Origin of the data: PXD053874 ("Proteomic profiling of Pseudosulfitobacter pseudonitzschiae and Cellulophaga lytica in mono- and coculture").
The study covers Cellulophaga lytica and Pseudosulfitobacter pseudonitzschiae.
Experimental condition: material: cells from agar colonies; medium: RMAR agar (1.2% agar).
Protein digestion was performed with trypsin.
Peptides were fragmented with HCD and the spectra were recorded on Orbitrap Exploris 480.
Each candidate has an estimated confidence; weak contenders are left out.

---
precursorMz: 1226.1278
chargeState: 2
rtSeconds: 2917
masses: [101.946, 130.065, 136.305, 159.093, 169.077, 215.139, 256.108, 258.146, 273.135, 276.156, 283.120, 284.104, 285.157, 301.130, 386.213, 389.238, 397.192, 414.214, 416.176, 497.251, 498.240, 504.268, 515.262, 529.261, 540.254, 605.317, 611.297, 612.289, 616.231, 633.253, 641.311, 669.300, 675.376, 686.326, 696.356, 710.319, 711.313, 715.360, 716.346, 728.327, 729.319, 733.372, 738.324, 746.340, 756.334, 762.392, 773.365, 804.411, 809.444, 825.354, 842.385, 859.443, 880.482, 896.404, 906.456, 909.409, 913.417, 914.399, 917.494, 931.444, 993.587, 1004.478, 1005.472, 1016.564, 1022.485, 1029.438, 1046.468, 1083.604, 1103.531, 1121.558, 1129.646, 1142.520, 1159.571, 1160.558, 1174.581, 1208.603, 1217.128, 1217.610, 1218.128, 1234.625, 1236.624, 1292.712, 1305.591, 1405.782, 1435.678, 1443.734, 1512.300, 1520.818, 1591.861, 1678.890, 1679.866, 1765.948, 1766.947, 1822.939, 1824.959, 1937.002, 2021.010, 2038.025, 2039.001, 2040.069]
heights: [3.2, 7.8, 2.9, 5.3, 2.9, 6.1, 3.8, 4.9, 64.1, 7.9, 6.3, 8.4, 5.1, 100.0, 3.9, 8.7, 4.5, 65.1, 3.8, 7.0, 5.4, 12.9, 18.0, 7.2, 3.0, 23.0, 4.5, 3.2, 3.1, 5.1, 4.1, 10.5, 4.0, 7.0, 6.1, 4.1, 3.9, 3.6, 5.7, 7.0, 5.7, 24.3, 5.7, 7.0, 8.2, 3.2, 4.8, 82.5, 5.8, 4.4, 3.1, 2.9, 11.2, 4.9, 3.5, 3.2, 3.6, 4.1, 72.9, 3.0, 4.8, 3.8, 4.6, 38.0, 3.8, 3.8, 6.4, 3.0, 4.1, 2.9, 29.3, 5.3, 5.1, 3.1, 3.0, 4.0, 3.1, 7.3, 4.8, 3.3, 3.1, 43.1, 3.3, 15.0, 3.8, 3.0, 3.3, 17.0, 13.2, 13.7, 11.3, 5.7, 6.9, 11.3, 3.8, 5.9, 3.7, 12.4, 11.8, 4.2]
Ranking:
1. NWITNGSSADIYLVIAQTDIEK (confidence 0.99)
Modified residues: none
Elemental formula: C109H171N27O37
Error: +3.3 ppm
Share of listed intensity explained: 79%
Backbone bonds with an ion: 19 of 21
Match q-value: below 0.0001
Measured neutral mass: 2450.241 Da
Marked peaks: {"159.093": "W immonium", "215.139": "int IT", "258.146": "y2-H2O", "273.135": "a2", "276.156": "y2", "283.120": "b2-H2O", "284.104": "b2-NH3", "301.130": "b2", "386.213": "a3", "389.238": "y3", "397.192": "b3-NH3", "414.214": "b3", "416.176": "int AQTD", "497.251": "b4-H2O", "498.240": "b4-NH3", "504.268": "y4", "515.262": "b4", "605.317": "y5", "611.297": "b5-H2O", "669.300": "b6-NH3", "686.326": "b6", "715.360": "y6-H2O", "716.346": "y6-NH3", "733.372": "y6", "756.334": "b7-NH3", "773.365": "b7", "804.411": "y7", "842.385": "b8-H2O", "913.417": "b9-H2O", "914.399": "b9-NH3", "917.494": "y8", "1016.564": "y9", "1029.438": "b10-NH3", "1046.468": "b10", "1129.646": "y10", "1142.520": "b11-NH3", "1217.128": "prec-H2O²⁺", "1217.610": "prec-NH3²⁺", "1292.712": "y11", "1305.591": "b12-NH3", "1405.782": "y12", "1435.678": "b13", "1520.818": "y13", "1591.861": "y14", "1678.890": "y15", "1765.948": "y16", "1766.947": "y16+i", "1822.939": "y17", "1937.002": "y18", "2021.010": "y19-NH3", "2038.025": "y19"}